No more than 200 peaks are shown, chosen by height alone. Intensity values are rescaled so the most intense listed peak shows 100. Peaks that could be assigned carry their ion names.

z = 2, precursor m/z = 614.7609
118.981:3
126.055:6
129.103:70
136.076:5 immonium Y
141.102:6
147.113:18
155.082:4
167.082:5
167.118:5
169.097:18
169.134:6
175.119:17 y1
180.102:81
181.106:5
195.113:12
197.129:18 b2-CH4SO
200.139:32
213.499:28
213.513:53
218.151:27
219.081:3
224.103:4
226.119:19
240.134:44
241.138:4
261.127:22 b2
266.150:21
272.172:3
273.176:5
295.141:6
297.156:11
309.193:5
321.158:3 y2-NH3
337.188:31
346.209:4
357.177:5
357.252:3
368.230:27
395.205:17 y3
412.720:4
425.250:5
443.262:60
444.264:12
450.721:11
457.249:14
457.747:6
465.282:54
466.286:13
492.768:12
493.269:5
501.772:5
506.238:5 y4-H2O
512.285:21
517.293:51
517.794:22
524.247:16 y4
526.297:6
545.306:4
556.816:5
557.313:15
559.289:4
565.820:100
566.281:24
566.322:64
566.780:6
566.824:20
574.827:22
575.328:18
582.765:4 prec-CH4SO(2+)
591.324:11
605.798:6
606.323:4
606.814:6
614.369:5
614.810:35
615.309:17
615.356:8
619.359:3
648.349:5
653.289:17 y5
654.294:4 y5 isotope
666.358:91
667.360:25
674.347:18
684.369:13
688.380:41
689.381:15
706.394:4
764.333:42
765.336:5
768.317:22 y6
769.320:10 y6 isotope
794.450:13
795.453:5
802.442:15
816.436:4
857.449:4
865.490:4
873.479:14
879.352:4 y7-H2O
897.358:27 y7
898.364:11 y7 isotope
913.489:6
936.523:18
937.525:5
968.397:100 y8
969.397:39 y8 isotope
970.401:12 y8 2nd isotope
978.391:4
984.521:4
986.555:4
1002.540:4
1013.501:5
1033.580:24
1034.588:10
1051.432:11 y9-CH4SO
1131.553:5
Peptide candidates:
- LM(ox)AEDEEGYR (confidence 99%)
Modified residues: oxidation on M2
Calculated mass: 1227.5078 Da
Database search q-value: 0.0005
Observed mass: 1227.507 Da
Order taken from the database: L1-M2, G8-Y9
Probably mixed in: QDLAKEEIQR/2 at m/z 615.33, with b3 (357.18); y4 (545.31); y5 (674.35); y6 (802.44); y7 (873.48)

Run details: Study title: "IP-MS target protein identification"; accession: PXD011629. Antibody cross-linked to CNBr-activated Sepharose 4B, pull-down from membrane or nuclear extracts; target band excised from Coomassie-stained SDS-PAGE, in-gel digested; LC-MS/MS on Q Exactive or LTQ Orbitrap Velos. Conditions of this sample: material: SDS-PAGE gel band of immunoprecipitate; treatment: immunoprecipitation with monoclonal antibody; extract: antibody pull-down, in-gel digest. The digestion used trypsin. The method of fragmentation was HCD.